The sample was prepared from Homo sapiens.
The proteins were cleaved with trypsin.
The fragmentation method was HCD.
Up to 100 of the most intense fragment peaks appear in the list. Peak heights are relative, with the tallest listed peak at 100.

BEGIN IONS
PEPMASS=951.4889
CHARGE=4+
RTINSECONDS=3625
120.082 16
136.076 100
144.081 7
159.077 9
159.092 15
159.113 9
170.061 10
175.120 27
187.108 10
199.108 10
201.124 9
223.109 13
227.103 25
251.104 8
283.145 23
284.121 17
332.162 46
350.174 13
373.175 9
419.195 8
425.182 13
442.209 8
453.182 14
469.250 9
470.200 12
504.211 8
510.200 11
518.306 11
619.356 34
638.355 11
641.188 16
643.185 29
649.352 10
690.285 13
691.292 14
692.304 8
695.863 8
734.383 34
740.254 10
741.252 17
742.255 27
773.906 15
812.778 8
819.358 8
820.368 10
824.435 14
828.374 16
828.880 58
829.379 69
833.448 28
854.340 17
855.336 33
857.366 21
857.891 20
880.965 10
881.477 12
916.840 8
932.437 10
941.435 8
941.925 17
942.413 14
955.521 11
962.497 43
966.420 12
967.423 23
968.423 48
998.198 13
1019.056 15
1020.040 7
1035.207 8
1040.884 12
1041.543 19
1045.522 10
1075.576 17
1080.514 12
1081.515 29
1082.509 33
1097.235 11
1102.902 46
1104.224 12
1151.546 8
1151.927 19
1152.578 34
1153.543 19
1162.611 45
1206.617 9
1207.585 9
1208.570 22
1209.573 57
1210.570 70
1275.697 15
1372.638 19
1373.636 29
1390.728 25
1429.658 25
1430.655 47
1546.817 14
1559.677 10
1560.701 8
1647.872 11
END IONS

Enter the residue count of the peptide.
Number of residues: 35.

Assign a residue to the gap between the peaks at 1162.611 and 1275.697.
Difference 113.086, in line with leucine or isoleucine (L/I) (residue mass 113.084).

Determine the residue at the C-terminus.
K, lysine.

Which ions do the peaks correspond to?
| m/z | ion |
|---|---|
| 518.306 | y5 |
| 619.356 | y6 +T |
| 734.383 | y7 +D |
| 833.448 | y8 +V |
| 962.497 | y9 +E |
| 1075.576 | y10 +L |
| 1162.611 | y11 +S |
| 1275.697 | y12 +I |
| 638.355 | y12^2 |
| 1390.728 | y13 +D |
| 695.863 | y13^2 |
| 1546.817 | y15 +GV |
| 773.906 | y15^2 |
| 1647.872 | y16 +T |
| 824.435 | y16^2 |
| 1019.056 | y19^2 +LYL |
| 812.778 | y23^3 |
| 916.840 | y26^3 +QAL |
| 998.198 | y28^3 +ED |
| 1040.884 | y29^3 +Q |
| 1102.902 | y31^3 +GE |
| 1151.927 | y32^3 +F |
| 187.108 | b2 +VS |
| 350.174 | b3 +Y |
| 332.162 | b3-18 |
| 159.113 | a2 |
| 373.175 | int(TGVD) |
| 120.082 | Imm-F |
| 136.076 | Imm-Y |

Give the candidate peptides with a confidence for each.
VSYFGEQEDQALGRSVLYLTGVDISLEVDTGRTGK (confidence 0.99)

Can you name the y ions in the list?
y5, y6, y7, y8, y9, y10, y11, y12, y13, y15, y16, y19, y23, y26, y28, y29, y31 and y32.

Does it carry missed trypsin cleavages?
The missed-cleavage count is 2, with no cut after R14 and R32.

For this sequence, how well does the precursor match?
Referenced to the computed m/z of 951.4838, the error is +5.4 ppm.

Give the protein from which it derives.
Protein-arginine deiminase type-1 (PADI1, Q9ULC6), residues 94 to 128.